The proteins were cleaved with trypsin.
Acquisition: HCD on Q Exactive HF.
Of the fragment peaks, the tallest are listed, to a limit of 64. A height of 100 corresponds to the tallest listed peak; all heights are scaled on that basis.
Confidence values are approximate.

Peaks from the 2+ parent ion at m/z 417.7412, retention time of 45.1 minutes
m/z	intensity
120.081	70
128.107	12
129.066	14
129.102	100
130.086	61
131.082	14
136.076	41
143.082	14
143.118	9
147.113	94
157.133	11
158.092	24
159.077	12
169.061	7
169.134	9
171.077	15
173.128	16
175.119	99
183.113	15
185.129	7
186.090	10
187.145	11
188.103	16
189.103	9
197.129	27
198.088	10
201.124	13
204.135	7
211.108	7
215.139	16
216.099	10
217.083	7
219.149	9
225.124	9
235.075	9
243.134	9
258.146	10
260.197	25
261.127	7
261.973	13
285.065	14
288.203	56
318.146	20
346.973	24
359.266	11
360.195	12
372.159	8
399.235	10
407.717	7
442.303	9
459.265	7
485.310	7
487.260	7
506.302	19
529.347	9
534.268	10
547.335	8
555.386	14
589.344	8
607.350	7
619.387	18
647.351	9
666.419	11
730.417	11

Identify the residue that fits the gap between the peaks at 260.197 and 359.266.
The match is valine (V): gap 99.069, residue mass 99.068.

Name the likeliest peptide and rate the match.
NTLM(+15.99)VIK [0.99]

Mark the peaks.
[(147.113, "y1+"), (260.197, "y2+"), (359.266, "y3+"), (506.302, "y4+"), (619.387, "y5+"), (216.099, "b2+"), (129.102, "y1-H2O+"), (130.086, "y1-NH3+"), (442.303, "y4-CH4SO+"), (555.386, "y5-CH4SO+"), (198.088, "b2-H2O+"), (188.103, "a2+"), (360.195, "int. LM(+15.99)V")]

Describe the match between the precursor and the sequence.
The theoretical m/z is 417.7413, which gives an error of -0.3 ppm.

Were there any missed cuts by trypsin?
No.

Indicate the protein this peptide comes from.
tRNA (32-2'-O)-methyltransferase regulator THADA (THADA, Q6YHU6), residues 888 to 894.